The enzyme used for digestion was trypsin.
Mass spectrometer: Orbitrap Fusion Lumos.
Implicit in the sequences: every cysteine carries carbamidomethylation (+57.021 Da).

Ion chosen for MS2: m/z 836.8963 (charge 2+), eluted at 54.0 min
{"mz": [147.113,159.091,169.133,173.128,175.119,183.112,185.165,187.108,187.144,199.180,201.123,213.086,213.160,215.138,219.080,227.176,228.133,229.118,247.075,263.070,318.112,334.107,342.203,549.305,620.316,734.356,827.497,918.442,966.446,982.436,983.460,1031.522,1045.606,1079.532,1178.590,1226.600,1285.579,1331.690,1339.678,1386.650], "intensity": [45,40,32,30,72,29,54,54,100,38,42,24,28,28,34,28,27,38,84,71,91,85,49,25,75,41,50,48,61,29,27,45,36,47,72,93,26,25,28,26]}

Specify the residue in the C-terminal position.
R = arginine.

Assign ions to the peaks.
y1 +R = 175.119; y6 = 620.316; y7 +N = 734.356; y9 +TM = 966.446; y10 +I = 1079.532; y11 +F = 1226.600; y12 +I = 1339.678; b2 +DM[+15.9949] = 263.070; b3 +A = 334.107

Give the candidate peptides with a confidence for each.
DM[+15.9949]AIFITMNPGYAGR
P(correct): 0.99

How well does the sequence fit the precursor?
theoretical_mz=836.8947; error=+1.9 ppm.

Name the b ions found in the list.
b2 and b3.

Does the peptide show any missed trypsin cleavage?
The peptide contains none.

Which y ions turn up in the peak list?
y1, y6, y7, y9, y10, y11 and y12.